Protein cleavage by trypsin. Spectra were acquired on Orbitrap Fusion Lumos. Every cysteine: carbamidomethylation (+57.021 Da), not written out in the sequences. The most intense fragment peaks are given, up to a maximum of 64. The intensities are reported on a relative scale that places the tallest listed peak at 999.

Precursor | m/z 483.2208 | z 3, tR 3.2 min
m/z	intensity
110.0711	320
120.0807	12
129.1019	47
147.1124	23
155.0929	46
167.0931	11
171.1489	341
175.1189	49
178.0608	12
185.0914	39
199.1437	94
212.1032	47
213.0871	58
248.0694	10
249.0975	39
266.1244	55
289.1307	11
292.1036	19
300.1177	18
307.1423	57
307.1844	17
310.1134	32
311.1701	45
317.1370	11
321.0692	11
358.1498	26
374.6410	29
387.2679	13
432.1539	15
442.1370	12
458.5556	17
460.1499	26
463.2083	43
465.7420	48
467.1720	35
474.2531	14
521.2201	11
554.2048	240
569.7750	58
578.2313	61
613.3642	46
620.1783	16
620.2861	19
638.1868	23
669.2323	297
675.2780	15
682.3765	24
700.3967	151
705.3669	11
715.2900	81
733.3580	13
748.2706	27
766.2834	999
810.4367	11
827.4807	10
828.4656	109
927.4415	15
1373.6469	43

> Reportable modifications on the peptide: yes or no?
No modifications to list.

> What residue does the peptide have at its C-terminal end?
Arginine, i.e. R.

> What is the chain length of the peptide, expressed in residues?
It has 12 residues.

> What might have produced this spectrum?
DGHPNVLHDCQR
Certainty: confident
Competing matches: none close

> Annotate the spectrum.
| m/z | ion |
|---|---|
| 110.0711 | immonium H |
| 175.1189 | y1 |
| 292.1036 | b3-H2O |
| 310.1134 | b3 |
| 358.1498 | y5 2+ |
| 463.2083 | y3 |
| 569.7750 | y9 2+ |
| 578.2313 | y4 |
| 620.2861 | b6 |
| 705.3669 | a7 |
| 715.2900 | y5 |
| 733.3580 | b7 |
| 927.4415 | y7 |

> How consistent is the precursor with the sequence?
Computed m/z 483.2214, giving -1.2 ppm error.

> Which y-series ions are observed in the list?
y1, y3, y4, y5, y7 and y9.

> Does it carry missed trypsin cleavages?
No missed sites.

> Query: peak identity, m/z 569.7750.
The m/z 569.7750 peak is y9 2+, meaning the last 9 residues (PNVLHDCQR), charge 2+.